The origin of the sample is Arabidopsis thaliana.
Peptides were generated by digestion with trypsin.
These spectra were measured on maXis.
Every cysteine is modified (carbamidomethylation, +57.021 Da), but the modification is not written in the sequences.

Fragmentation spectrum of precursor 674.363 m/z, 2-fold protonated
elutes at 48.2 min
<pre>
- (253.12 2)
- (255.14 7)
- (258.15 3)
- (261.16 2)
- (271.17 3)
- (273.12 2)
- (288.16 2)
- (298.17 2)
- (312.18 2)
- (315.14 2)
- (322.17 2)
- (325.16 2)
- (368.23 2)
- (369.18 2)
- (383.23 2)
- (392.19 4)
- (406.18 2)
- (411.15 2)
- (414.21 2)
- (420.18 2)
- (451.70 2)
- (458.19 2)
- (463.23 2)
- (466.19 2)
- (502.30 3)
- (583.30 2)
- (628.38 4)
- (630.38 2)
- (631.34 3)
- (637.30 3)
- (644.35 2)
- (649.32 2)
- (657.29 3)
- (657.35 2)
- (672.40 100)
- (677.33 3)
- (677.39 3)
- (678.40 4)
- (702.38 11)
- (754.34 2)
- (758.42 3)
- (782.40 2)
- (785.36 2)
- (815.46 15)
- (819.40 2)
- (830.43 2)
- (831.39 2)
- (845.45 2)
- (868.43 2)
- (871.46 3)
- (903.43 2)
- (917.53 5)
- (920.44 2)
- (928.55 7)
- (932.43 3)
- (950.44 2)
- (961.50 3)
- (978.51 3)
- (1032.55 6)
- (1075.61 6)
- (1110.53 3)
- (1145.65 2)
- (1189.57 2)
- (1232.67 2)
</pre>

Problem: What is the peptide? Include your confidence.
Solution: GSQFILAEEVVR, 99%

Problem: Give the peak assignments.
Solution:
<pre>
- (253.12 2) [?]
- (255.14 7) [?]
- (258.15 3) [?]
- (261.16 2) [?]
- (271.17 3) [?]
- (273.12 2) [b3]
- (288.16 2) [?]
- (298.17 2) [?]
- (312.18 2) [?]
- (315.14 2) [?]
- (322.17 2) [?]
- (325.16 2) [?]
- (368.23 2) [?]
- (369.18 2) [?]
- (383.23 2) [?]
- (392.19 4) [a4]
- (406.18 2) [?]
- (411.15 2) [?]
- (414.21 2) [?]
- (420.18 2) [b4]
- (451.70 2) [?]
- (458.19 2) [?]
- (463.23 2) [?]
- (466.19 2) [?]
- (502.30 3) [y4]
- (583.30 2) [?]
- (628.38 4) [?]
- (630.38 2) [?]
- (631.34 3) [y5]
- (637.30 3) [?]
- (644.35 2) [?]
- (649.32 2) [?]
- (657.29 3) [?]
- (657.35 2) [?]
- (672.40 100) [?]
- (677.33 3) [?]
- (677.39 3) [?]
- (678.40 4) [?]
- (702.38 11) [y6]
- (754.34 2) [?]
- (758.42 3) [?]
- (782.40 2) [?]
- (785.36 2) [?]
- (815.46 15) [y7]
- (819.40 2) [?]
- (830.43 2) [?]
- (831.39 2) [?]
- (845.45 2) [?]
- (868.43 2) [?]
- (871.46 3) [?]
- (903.43 2) [?]
- (917.53 5) [?]
- (920.44 2) [?]
- (928.55 7) [y8]
- (932.43 3) [?]
- (950.44 2) [?]
- (961.50 3) [?]
- (978.51 3) [?]
- (1032.55 6) [?]
- (1075.61 6) [y9]
- (1110.53 3) [?]
- (1145.65 2) [?]
- (1189.57 2) [?]
- (1232.67 2) [?]
</pre>

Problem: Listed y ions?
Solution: y4, y5, y6, y7, y8 and y9.